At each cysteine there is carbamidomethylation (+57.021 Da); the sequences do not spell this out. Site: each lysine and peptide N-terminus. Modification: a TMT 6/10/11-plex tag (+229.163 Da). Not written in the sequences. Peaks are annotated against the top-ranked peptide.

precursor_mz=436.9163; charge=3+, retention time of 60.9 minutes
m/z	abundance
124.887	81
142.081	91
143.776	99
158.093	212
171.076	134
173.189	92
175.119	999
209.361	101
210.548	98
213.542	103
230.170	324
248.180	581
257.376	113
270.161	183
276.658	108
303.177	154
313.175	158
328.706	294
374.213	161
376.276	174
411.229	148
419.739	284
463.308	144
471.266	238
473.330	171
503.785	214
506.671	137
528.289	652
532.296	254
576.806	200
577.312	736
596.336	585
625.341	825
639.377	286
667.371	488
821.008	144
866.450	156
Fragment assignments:
- y(1)-NH3, 158.09
- int. P(+15.99)G, 171.08
- y(1), 175.12
- tag ion, 230.17
- b(3)-NH3²⁺, 270.16
- y(3), 303.18
- y(7)²⁺, 313.18
- y(4), 374.21
- b(7)-NH3²⁺, 411.23
- b(7)²⁺, 419.74
- y(5), 471.27
- b(9)²⁺, 503.79
- y(6), 528.29
- b(10)²⁺, 532.30
- b(4)-NH3, 596.34
- y(7), 625.34
- b(5)-NH3, 667.37
- y(10), 866.45
Putative IDs: {"GRP(+15.99)GAPGPAGAR": "70%"}
Precursor neutral mass: 1307.727 Da

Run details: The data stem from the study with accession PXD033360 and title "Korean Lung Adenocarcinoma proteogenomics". Sample species: Homo sapiens. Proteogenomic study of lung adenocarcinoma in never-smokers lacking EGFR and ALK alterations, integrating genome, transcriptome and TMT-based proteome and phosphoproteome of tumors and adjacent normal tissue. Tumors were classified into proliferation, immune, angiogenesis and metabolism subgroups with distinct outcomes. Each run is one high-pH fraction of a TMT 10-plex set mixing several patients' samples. Sample conditions: material: lung tissue; clinical group: never-smoker lung adenocarcinoma without EGFR or ALK alteration; extract: tryptic peptides, high-pH reversed-phase fraction, global proteome; fraction: 13. Digestion was done with trypsin. Spectra were recorded on Q Exactive using HCD fragmentation.